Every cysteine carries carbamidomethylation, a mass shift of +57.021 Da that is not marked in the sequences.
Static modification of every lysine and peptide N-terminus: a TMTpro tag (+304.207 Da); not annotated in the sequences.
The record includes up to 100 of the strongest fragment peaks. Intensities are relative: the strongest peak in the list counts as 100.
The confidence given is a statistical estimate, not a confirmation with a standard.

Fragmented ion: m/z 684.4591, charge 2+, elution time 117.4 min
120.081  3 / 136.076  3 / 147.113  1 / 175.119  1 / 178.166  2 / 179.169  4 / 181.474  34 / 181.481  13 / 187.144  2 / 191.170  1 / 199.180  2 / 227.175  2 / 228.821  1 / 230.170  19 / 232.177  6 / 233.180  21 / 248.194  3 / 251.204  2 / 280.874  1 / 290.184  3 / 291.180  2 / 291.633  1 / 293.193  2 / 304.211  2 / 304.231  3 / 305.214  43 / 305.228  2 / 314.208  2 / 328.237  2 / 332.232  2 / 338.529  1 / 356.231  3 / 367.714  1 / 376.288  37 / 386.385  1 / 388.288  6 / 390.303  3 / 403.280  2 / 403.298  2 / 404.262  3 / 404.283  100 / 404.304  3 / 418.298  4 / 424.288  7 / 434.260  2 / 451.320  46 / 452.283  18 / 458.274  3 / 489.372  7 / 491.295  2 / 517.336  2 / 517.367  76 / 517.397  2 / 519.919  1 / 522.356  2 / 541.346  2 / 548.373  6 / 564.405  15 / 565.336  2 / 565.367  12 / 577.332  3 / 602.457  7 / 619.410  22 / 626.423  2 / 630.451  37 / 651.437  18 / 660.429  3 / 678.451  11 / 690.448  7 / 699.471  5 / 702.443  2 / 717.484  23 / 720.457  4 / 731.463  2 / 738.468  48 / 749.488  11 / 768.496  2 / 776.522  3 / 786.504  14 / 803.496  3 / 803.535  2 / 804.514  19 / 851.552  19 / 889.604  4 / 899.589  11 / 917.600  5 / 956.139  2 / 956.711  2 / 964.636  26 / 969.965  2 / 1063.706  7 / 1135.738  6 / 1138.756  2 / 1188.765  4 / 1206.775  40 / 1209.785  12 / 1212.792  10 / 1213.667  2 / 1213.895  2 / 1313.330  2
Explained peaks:
451.320 y1
564.405 y2
651.437 y3
738.468 y4
851.552 y5
964.636 y6
404.283 b1
517.367 b2
630.451 b3
717.484 b4
804.514 b5
917.600 b6
720.457 y4-18
699.471 b4-18
786.504 b5-18
899.589 b6-18
376.288 a1
489.372 a2
602.457 a3
776.522 a5
889.604 a6
199.180 internal LI-28
227.175 internal LI
314.208 internal LIS
305.214 tag ion
Candidate: VLISSLK, fair, 75% or VILSSLK, speculative, 10% or VLLSSLK, speculative, 10%
Neutral mass: 1366.904 Da

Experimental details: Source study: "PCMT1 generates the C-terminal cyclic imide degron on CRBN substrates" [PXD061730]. Species listed for the study: Homo sapiens and Mus musculus. Conditions of this sample: run type: fraction series; material: hippocampus; tmt channels: wild type and Crbn knockout mice (4 each); fraction: 14. The digest was prepared with trypsin. Note that the data were acquired on Orbitrap Eclipse with HCD fragmentation.